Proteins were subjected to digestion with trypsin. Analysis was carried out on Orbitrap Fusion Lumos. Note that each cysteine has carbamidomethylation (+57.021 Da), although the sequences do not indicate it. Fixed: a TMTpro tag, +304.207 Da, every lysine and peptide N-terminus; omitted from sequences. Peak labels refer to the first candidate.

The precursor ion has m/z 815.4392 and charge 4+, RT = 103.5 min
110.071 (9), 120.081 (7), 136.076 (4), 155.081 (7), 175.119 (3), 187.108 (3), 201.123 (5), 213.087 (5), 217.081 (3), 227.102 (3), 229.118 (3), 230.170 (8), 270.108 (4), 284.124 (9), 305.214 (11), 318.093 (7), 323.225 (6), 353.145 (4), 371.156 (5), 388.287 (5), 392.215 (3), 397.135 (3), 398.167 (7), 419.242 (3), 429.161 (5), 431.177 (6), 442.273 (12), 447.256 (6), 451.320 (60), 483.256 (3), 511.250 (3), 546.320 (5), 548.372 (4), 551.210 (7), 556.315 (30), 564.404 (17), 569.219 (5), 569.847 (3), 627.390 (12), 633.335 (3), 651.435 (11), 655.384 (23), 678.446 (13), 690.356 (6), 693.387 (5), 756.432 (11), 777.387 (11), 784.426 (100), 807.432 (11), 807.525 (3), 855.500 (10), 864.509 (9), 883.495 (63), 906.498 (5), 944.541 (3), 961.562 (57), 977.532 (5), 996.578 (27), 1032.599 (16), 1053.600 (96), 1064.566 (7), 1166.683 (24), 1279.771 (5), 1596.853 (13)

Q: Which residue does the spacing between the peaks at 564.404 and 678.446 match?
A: The distance between the peaks is 114.042, which fits the residue mass of asparagine (N), 114.043.

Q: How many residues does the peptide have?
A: Its length is 25 residues.

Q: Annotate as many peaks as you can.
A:
| m/z | ion |
|---|---|
| 451.32 | y1+ +K |
| 564.40 | y2+ +L |
| 678.45 | y3+ +N |
| 864.51 | y5+ +GE |
| 961.56 | y6+ +P |
| 1032.60 | y7+ +A |
| 442.27 | b1+ +H |
| 556.32 | b2+ +N |
| 655.38 | b3+ +V |
| 784.43 | b4+ +E |
| 883.50 | b5+ +V |
| 996.58 | b6+ +L |
| 1053.60 | b7+ +G |
| 1166.68 | b8+ +I |
| 1279.77 | b9+ +L |
| 1596.85 | b12+ +SDD |
| 944.54 | y6-NH3+ |
| 627.39 | a3+ |
| 756.43 | a4+ |
| 855.50 | a5+ |
| 155.08 | internal-PG |
| 187.11 | internal-SV |
| 201.12 | internal-LS |
| 217.08 | internal-TD |
| 229.12 | internal-VE |
| 284.12 | internal-PGE |
| 318.09 | internal-SDD |
| 398.17 | internal-PGEN |
| 431.18 | internal-LSDD |
| 511.25 | internal-PGENL |
| 110.07 | H immonium |
| 305.21 | intact tag |

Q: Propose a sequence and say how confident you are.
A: HNVEVLGILSDDVETDSVAPGENLK (confidence 99%)

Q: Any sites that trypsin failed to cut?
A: Zero missed sites.

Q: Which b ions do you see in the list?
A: b1, b2, b3, b4, b5, b6, b7, b8, b9 and b12.

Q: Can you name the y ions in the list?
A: y1, y2, y3, y5, y6 and y7.